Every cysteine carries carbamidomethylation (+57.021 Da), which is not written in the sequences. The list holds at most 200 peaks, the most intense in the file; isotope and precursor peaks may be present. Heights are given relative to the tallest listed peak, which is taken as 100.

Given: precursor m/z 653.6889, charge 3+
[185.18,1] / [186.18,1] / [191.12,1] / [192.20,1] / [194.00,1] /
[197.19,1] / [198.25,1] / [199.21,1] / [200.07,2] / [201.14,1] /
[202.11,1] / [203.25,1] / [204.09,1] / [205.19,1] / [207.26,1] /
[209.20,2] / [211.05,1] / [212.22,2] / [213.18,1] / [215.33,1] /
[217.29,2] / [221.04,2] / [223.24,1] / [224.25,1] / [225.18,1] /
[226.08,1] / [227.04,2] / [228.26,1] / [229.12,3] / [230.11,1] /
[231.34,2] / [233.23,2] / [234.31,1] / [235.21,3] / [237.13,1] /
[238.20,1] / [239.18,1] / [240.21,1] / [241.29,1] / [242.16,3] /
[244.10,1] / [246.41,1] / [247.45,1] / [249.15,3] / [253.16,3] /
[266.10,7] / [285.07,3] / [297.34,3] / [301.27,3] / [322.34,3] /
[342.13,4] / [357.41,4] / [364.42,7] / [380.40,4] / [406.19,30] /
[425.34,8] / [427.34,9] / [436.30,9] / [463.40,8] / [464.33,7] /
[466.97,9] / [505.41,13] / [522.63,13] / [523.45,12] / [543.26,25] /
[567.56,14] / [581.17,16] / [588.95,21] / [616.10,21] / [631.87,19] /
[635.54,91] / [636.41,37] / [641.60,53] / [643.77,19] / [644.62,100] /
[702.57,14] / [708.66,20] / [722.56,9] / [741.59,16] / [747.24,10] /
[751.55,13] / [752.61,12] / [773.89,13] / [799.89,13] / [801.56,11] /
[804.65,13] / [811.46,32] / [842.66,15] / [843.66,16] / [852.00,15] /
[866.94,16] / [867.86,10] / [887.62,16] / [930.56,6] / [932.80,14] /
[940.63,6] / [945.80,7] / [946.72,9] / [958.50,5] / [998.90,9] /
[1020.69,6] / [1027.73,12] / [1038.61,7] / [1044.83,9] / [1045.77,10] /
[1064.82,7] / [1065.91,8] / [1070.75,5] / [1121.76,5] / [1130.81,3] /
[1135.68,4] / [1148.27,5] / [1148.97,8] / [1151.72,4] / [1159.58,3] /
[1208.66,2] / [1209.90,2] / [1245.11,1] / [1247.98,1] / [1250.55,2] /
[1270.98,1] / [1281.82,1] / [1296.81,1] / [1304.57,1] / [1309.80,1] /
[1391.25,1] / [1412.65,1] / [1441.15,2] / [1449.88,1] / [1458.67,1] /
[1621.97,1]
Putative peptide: LIIK(+8.01)LETISEPDENGNR(+10.01) - 30%
Measured neutral mass: 1958.045 Da
Peaks accounted for:
209.20,b2-H2O+
322.34,b3-H2O+
406.19,y7++
466.97,b8++
505.41,y9-H2O++
581.17,y5-H2O+
616.10,y16+++
801.56,b7-H2O+ or y14-H2O++
811.46,y7+
866.94,y15++
932.80,b8+
940.63,y8+
1130.81,b10-H2O+

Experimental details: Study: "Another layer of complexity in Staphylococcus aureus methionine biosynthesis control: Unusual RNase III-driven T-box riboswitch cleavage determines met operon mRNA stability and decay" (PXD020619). The sample material stems from Staphylococcus aureus subsp. aureus str. Newman. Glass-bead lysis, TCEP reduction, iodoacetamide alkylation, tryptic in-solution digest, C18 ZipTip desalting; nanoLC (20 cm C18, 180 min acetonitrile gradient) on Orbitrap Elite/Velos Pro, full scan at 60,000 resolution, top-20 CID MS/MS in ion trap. Digestion of the proteins employed trypsin. The fragment scans are low resolution (about ±0.5 m/z).